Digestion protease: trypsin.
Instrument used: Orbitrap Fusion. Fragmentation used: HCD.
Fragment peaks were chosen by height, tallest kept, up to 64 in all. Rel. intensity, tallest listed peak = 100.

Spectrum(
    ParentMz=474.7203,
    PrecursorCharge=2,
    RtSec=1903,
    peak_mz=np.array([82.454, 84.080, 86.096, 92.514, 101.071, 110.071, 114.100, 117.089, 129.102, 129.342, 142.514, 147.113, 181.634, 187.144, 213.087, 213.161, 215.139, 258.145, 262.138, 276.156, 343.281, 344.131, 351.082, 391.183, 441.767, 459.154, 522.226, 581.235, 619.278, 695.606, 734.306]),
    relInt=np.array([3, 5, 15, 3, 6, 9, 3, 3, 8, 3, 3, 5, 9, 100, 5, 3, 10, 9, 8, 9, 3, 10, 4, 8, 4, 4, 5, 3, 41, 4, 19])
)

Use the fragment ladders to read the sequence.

Precursor: m/z 474.7203; charge: 2+; neutral mass: 947.426 Da.

y ions read from the C-terminal end; the starting point is water plus a proton (19.018):
y1 147.113: +128.095 = K
y2 276.156: +129.043 = E
y3 391.183: +115.027 = D
y4 522.226: +131.043 = M
y5 619.278: +97.052 = P
y6 734.306: +115.028 = D
Mass difference, last y ion to MH+: 214.13 = tentatively L/I + T, order unknown

These singly charged ions give only part of the sequence: (214.13 Da)DPMDEK.

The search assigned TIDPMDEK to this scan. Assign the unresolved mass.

214.13: TI, 214.132 by calculation
Total: 947.427 Da calculated, 947.426 Da from the precursor.

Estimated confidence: almost certain, 99%
What each peak is: 84.080 = imm(K-NH3) | 86.096 = imm(L/I) | 129.102 = y1-H2O | 147.113 = y1 | 187.144 = a2 | 213.087 = int. DP | 215.139 = b2 | 258.145 = y2-H2O | 276.156 = y2 | 344.131 = int. DPM | 391.183 = y3 | 459.154 = int. DPMD | 522.226 = y4 | 619.278 = y5 | 734.306 = y6